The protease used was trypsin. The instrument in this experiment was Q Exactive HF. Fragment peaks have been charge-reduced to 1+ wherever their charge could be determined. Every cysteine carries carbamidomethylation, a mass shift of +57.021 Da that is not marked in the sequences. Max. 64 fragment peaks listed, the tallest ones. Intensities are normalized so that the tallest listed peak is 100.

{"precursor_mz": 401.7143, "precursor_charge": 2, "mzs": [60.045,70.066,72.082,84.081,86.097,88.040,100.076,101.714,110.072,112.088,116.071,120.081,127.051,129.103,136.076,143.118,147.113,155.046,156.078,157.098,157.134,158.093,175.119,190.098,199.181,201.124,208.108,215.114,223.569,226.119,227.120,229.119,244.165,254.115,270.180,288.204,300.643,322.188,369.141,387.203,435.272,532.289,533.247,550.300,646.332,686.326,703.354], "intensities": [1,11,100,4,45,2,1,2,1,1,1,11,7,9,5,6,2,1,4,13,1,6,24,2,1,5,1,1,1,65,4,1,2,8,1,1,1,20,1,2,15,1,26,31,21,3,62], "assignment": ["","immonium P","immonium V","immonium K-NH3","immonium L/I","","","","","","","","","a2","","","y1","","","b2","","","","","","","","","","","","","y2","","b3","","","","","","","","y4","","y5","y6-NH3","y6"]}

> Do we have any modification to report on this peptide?
The answer is no.

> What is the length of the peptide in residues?
A total of 7 residues.

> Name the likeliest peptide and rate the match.
VGICEPK - good

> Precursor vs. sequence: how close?
Calc. m/z 401.7100, error +10.7 ppm.

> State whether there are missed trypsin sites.
No, none.